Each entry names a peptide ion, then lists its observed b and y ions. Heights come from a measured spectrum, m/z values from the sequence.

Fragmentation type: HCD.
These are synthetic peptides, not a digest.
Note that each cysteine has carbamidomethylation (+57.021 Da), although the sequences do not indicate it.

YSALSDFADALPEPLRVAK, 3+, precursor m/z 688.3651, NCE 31
mz 147.113 abund 3.5 [y1]
mz 218.150 abund 2.2 [y2]
mz 251.103 abund 18.6 [b2]
mz 317.218 abund 1.6 [y3]
mz 322.140 abund 12.4 [b3]
mz 342.232 abund 4.1 [y6++]
mz 435.224 abund 3.2 [b4]
mz 455.279 abund 19.6 [y8++]
mz 473.319 abund 1.9 [y4]
mz 511.821 abund 1.6 [y9++]
mz 522.256 abund 1.2 [b5]
mz 547.340 abund 2.6 [y10++]
mz 604.854 abund 1.8 [y11++]
mz 637.283 abund 1.5 [b6]
mz 640.372 abund 4.5 [y12++]
mz 683.456 abund 25.4 [y6]
mz 713.906 abund 10.6 [y13++]
mz 771.420 abund 10.1 [y14++]
mz 784.351 abund 1.4 [b7]
mz 812.499 abund 3.6 [y7]
mz 814.936 abund 38.4 [y15++]
mz 855.388 abund 0.8 [b8]
mz 871.478 abund 18.6 [y16++]
mz 906.996 abund 27.6 [y17++]
mz 909.552 abund 100.0 [y8]
mz 950.512 abund 21.5 [y18++]
mz 970.415 abund 3.8 [b9]
mz 1022.636 abund 11.2 [y9]
mz 1041.452 abund 3.5 [b10]
mz 1093.673 abund 8.0 [y10]
mz 1208.700 abund 7.1 [y11]
mz 1279.737 abund 4.5 [y12]
mz 1426.805 abund 0.8 [y13]
mz 1541.832 abund 0.6 [y14]
mz 1628.864 abund 1.1 [y15]

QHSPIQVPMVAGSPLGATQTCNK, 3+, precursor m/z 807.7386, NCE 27
mz 147.113 abund 13.8 [y1]
mz 261.156 abund 6.7 [y2]
mz 266.125 abund 4.2 [b2]
mz 353.157 abund 3.6 [b3]
mz 395.714 abund 6.7 [b7++]
mz 421.186 abund 4.5 [y3]
mz 444.240 abund 28.5 [b8++]
mz 509.761 abund 25.8 [b9++]
mz 522.234 abund 7.1 [y4]
mz 545.271 abund 92.4 [y10++]
mz 559.295 abund 30.4 [b10++]
mz 588.788 abund 6.7 [y11++]
mz 594.813 abund 7.3 [b11++]
mz 617.298 abund 6.2 [y12++]
mz 623.324 abund 7.5 [b12++]
mz 652.817 abund 6.9 [y13++]
mz 666.840 abund 15.2 [b13++]
mz 691.352 abund 15.6 [b6]
mz 751.340 abund 30.6 [y6]
mz 790.421 abund 90.1 [b7]
mz 816.398 abund 23.8 [y16++]
mz 822.377 abund 16.9 [y7]
mz 879.399 abund 51.3 [y8]
mz 992.483 abund 19.8 [y9]
mz 1018.514 abund 17.6 [b9]
mz 1089.536 abund 100.0 [y10]
mz 1176.568 abund 11.1 [y11]
mz 1233.589 abund 35.5 [y12]
mz 1304.626 abund 22.9 [y13]
mz 1332.673 abund 14.6 [b13]

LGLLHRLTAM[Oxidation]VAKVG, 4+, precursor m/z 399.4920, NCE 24
mz 171.113 abund 15.7 [b2]
mz 175.108 abund 7.8 [y2]
mz 284.197 abund 5.3 [b3]
mz 303.203 abund 9.4 [y3]
mz 325.875 abund 5.5 [b9+++]
mz 374.240 abund 26.4 [y4]
mz 374.887 abund 11.8 [b10+++]
mz 402.266 abund 6.1 [b7++]
mz 437.924 abund 9.2 [y12+++]
mz 452.790 abund 9.3 [b8++]
mz 488.309 abund 61.2 [b9++]
mz 494.626 abund 100.0 [y14+++]
mz 561.826 abund 37.5 [b10++]
mz 599.840 abund 10.9 [y11++]
mz 611.360 abund 6.5 [b11++]
mz 656.382 abund 8.6 [y12++]

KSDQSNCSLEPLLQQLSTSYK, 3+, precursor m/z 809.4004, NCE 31
mz 147.113 abund 34.9 [y1]
mz 310.176 abund 10.6 [y2]
mz 397.208 abund 6.6 [y3]
mz 498.256 abund 13.7 [y4]
mz 585.288 abund 36.1 [y5]
mz 623.772 abund 10.3 [b11++]
mz 639.359 abund 69.8 [y11++]
mz 698.372 abund 33.1 [y6]
mz 826.430 abund 51.3 [y7]
mz 907.357 abund 40.6 [b8]
mz 954.489 abund 76.5 [y8]
mz 1020.441 abund 32.3 [b9]
mz 1067.573 abund 53.8 [y9]
mz 1149.484 abund 98.8 [b10]
mz 1277.710 abund 100.0 [y11]
mz 1359.621 abund 10.6 [b12]

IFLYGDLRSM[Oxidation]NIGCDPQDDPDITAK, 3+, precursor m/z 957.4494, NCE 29
mz 147.113 abund 9.2 [y1]
mz 261.160 abund 100.0 [b2]
mz 319.198 abund 15.6 [y3]
mz 374.244 abund 19.3 [b3]
mz 432.282 abund 12.5 [y4]
mz 550.267 abund 49.7 [y10++]
mz 644.361 abund 74.0 [y6]
mz 759.388 abund 24.8 [y7]
mz 874.415 abund 15.5 [y8]
mz 978.541 abund 9.6 [b8]
mz 1002.474 abund 14.8 [y9]
mz 1081.496 abund 15.6 [y19++]
mz 1099.527 abund 69.3 [y10]
mz 1167.521 abund 26.6 [y21++]
mz 1214.554 abund 12.5 [y11]
mz 1249.052 abund 29.9 [y22++]
mz 1305.594 abund 21.3 [y23++]
mz 1326.651 abund 10.6 [b11]
mz 1431.606 abund 17.1 [y13]

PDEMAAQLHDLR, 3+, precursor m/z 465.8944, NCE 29
mz 175.119 abund 76.8 [y1]
mz 213.087 abund 63.3 [b2]
mz 270.648 abund 20.8 [y4++]
mz 288.203 abund 100.0 [y2]
mz 327.190 abund 17.2 [y5++]
mz 342.130 abund 26.2 [b3]
mz 403.230 abund 45.0 [y3]
mz 426.738 abund 22.8 [y7++]
mz 462.257 abund 76.1 [y8++]
mz 527.777 abund 40.3 [y9++]
mz 540.289 abund 78.5 [y4]
mz 592.298 abund 76.3 [y10++]
mz 649.812 abund 85.4 [y11++]
mz 653.373 abund 49.2 [y5]
mz 781.432 abund 32.3 [y6]
mz 852.469 abund 24.1 [y7]
mz 923.506 abund 25.1 [y8]

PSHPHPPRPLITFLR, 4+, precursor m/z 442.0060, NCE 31
mz 175.119 abund 8.2 [y1]
mz 185.092 abund 3.3 [b2]
mz 278.635 abund 6.7 [b5++]
mz 288.203 abund 3.0 [y2]
mz 322.151 abund 6.4 [b3]
mz 403.920 abund 15.4 [y10+++]
mz 419.204 abund 1.4 [b4]
mz 435.271 abund 5.7 [y3]
mz 444.251 abund 1.7 [b12+++]
mz 449.607 abund 1.5 [y11+++]
mz 481.958 abund 4.5 [y12+++]
mz 508.324 abund 3.1 [y8++]
mz 527.644 abund 5.4 [y13+++]
mz 536.319 abund 7.9 [y4]
mz 556.263 abund 6.6 [b5]
mz 556.655 abund 7.6 [y14+++]
mz 556.851 abund 24.2 [y9++]
mz 558.807 abund 3.1 [b10++]
mz 605.377 abund 100.0 [y10++]
mz 615.349 abund 2.1 [b11++]
mz 673.906 abund 6.4 [y11++]
mz 722.433 abund 34.0 [y12++]
mz 859.540 abund 4.7 [y7]

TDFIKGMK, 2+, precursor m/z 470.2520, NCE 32
mz 147.113 abund 75.4 [y1]
mz 217.082 abund 87.2 [b2]
mz 232.138 abund 3.6 [y4++]
mz 278.153 abund 8.8 [y2]
mz 335.175 abund 65.4 [y3]
mz 362.215 abund 43.4 [y6++]
mz 364.150 abund 32.9 [b3]
mz 419.728 abund 27.9 [y7++]
mz 463.270 abund 72.3 [y4]
mz 477.234 abund 2.6 [b4]
mz 576.354 abund 55.7 [y5]
mz 662.351 abund 9.5 [b6]
mz 723.422 abund 100.0 [y6]
mz 793.391 abund 5.6 [b7]
mz 838.449 abund 36.4 [y7]

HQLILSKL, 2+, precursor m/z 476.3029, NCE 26
mz 132.102 abund 14.3 [y1]
mz 246.650 abund 2.2 [b4++]
mz 260.197 abund 44.2 [y2]
mz 266.125 abund 85.7 [b2]
mz 303.192 abund 1.9 [b5++]
mz 346.708 abund 1.5 [b6++]
mz 347.229 abund 37.4 [y3]
mz 379.209 abund 37.6 [b3]
mz 407.773 abund 3.2 [y7++]
mz 410.756 abund 15.7 [b7++]
mz 460.313 abund 25.8 [y4]
mz 492.293 abund 78.9 [b4]
mz 573.397 abund 18.1 [y5]
mz 605.377 abund 100.0 [b5]
mz 686.481 abund 55.9 [y6]
mz 692.409 abund 94.7 [b6]
mz 814.540 abund 39.6 [y7]
mz 820.504 abund 15.0 [b7]

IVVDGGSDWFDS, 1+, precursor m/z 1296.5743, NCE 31
mz 213.160 abund 100.0 [b2]
mz 312.228 abund 16.2 [b3]
mz 368.145 abund 4.9 [y3]
mz 427.255 abund 20.4 [b4]
mz 484.277 abund 7.8 [b5]
mz 541.298 abund 8.9 [b6]
mz 554.225 abund 12.7 [y4]
mz 628.330 abund 6.0 [b7]
mz 743.357 abund 46.9 [b8]
mz 870.326 abund 4.1 [y8]
mz 929.436 abund 9.1 [b9]
mz 985.353 abund 3.0 [y9]
mz 1076.505 abund 6.5 [b10]
mz 1084.422 abund 3.0 [y10]

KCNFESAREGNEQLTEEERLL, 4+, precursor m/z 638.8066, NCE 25
mz 132.102 abund 12.8 [y1]
mz 245.186 abund 4.8 [y2]
mz 340.147 abund 3.8 [b5++]
mz 383.663 abund 2.7 [b6++]
mz 401.287 abund 3.1 [y3]
mz 445.235 abund 14.4 [y7++]
mz 474.874 abund 11.6 [b12+++]
mz 517.560 abund 5.3 [b13+++]
mz 530.330 abund 11.2 [y4]
mz 550.244 abund 2.4 [b4]
mz 588.937 abund 19.1 [b15+++]
mz 590.264 abund 3.6 [b10++]
mz 647.286 abund 13.3 [b11++]
mz 659.372 abund 31.6 [y5]
mz 711.807 abund 32.6 [b12++]
mz 770.013 abund 8.7 [b19+++]
mz 775.836 abund 100.0 [b13++]
mz 788.415 abund 36.8 [y6]
mz 807.708 abund 13.2 [b20+++]
mz 808.708 abund 7.9 [y20+++]
mz 832.378 abund 36.8 [b14++]
mz 889.463 abund 46.7 [y7]
mz 947.423 abund 3.1 [b16++]
mz 1002.547 abund 8.4 [y8]